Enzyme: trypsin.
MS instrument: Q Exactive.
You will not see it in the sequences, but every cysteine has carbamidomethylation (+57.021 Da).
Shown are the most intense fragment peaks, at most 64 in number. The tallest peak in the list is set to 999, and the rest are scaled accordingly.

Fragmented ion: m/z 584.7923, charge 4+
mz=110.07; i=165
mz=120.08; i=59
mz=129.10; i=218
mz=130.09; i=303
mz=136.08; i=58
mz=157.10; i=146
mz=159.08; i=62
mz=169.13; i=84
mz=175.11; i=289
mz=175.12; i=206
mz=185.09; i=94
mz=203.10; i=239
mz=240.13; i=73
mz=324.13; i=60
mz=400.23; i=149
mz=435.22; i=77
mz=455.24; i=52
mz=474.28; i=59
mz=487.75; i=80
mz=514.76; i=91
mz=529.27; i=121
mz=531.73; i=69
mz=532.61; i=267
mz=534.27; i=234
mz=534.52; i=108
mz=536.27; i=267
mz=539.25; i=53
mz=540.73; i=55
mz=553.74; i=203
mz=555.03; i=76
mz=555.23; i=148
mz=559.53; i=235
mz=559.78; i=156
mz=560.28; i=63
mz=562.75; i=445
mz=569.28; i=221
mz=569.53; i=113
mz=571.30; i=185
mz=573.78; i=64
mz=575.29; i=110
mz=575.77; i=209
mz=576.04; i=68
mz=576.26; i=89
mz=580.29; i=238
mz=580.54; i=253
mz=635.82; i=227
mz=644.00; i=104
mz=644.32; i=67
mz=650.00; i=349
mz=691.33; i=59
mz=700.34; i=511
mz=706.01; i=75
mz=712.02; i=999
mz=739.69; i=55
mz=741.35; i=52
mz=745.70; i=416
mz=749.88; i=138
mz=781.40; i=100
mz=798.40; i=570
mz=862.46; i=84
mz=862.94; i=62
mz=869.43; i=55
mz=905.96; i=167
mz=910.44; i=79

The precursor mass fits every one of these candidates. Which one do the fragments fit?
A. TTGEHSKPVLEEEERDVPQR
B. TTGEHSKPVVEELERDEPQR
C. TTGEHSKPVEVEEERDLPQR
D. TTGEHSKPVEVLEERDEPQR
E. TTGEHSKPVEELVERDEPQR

Candidate E: TTGEHSKPVEELVERDEPQR. b and y ions matched to peaks: 14 for A, 14 for B, 14 for C, 15 for D and 17 for E.

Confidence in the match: firm, 99%
Peak identities: 175.12 = y1, 400.23 = y3, 529.27 = y4, 514.76 = y8^2+, 571.30 = y9^2+, 635.82 = y10^2+, 700.34 = y11^2+, 749.88 = y12^2+, 798.40 = y13^2+, 532.61 = y13^3+, 862.46 = y14^2+, 905.96 = y15^2+, 650.00 = y16^3+, 712.02 = y18^3+, 534.27 = y18^4+, 745.70 = y19^3+, 559.53 = y19^4+, 203.10 = b2, 741.35 = b7, 691.33 = y11-18^2+, 185.09 = b2-18, 175.11 = a2, 580.29 = precursor-18^4+, 580.54 = precursor-17^4+, 159.08 = internal-TG, 324.13 = internal-GEH, 110.07 = Imm-H, 534.52 = y18^4+ isotope, 559.78 = y19^4+ isotope